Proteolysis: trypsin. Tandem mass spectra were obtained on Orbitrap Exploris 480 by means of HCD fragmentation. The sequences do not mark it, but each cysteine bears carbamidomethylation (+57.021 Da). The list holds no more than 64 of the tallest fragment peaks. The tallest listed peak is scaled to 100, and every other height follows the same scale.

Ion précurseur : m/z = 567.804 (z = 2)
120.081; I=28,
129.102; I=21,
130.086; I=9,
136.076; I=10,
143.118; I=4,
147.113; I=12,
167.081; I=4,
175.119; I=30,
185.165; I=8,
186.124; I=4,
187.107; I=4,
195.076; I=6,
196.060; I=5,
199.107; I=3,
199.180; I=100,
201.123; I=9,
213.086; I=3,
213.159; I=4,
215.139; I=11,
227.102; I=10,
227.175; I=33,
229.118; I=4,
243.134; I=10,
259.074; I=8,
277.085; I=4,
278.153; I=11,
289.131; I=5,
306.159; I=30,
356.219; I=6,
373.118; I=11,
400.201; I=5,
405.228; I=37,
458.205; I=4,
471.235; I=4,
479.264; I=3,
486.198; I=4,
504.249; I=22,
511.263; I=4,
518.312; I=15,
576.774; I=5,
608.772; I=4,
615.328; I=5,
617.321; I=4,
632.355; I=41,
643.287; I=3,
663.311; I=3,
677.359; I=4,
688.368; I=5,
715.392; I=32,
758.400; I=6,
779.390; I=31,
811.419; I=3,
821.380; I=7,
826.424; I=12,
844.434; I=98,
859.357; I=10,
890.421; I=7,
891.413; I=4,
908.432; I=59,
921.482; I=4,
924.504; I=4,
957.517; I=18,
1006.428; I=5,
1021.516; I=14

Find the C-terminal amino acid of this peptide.
Arginine (R)

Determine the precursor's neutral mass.
In daltons, 1133.593, from (m/z − 1.00728) × 2.

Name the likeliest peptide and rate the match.
- LLEM[Oxidation]NLVMR: 99%

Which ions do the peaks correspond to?
175.119 = y1 +R, 306.159 = y2 +M, 405.228 = y3 +V, 518.312 = y4 +L, 632.355 = y5 +N, 779.390 = y6 +M[Oxidation], 908.432 = y7 +E, 1021.516 = y8 +L, 511.263 = y8++, 227.175 = b2 +LL, 356.219 = b3 +E, 289.131 = y2-NH3, 615.328 = y5-NH3, 715.392 = y6-CH4SO, 844.434 = y7-CH4SO, 890.421 = y7-H2O, 891.413 = y7-NH3, 957.517 = y8-CH4SO, 479.264 = y8-CH4SO++, 199.180 = a2, 185.165 = int(LV-CO), 213.159 = int(LV), 215.139 = int(LE-CO), 243.134 = int(LE), 259.074 = int(EM[Oxidation]-H2O), 277.085 = int(EM[Oxidation])